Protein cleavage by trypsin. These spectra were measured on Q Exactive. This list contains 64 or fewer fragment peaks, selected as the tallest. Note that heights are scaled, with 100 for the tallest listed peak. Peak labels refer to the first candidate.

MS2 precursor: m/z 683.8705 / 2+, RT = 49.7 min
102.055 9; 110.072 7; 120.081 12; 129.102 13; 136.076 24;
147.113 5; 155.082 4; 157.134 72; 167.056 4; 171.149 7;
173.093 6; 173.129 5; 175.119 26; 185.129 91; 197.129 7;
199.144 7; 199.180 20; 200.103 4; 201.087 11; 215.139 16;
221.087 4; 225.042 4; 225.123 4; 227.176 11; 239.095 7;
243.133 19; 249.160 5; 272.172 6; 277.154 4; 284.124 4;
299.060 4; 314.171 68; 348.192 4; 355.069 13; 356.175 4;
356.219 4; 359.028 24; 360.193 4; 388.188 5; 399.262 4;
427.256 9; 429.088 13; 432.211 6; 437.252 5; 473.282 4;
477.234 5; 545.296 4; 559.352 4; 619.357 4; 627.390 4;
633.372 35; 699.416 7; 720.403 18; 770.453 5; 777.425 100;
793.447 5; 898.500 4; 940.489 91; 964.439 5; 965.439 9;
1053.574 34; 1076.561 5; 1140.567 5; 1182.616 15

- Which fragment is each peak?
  {"175.119": "y1", "437.252": "y3", "633.372": "y5", "720.403": "y6", "777.425": "y7", "940.489": "y8", "1053.574": "y9", "1182.616": "y10", "185.129": "b2", "314.171": "b3", "427.256": "b4", "157.134": "a2", "399.262": "a4", "197.129": "internal-PV", "215.139": "internal-LE-CO", "225.123": "internal-LE-H2O", "243.133": "internal-LE", "249.160": "internal-LY-CO", "277.154": "internal-LY", "356.219": "internal-LEL", "360.193": "internal-PVY", "102.055": "immonium E", "136.076": "immonium Y"}

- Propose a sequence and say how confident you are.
  ALELYGSPVYVR (almost certain, 99%)

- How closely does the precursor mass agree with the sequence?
  Theoretical m/z = 683.8719, thus error = -2.1 ppm.

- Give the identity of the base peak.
  Ion: y7. m/z: 777.425. Corresponds to the last 7 residues (GSPVYVR), charge 1+.

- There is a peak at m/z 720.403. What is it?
  That's y6 at m/z 720.403, in other words the last 6 residues (SPVYVR), charge 1+.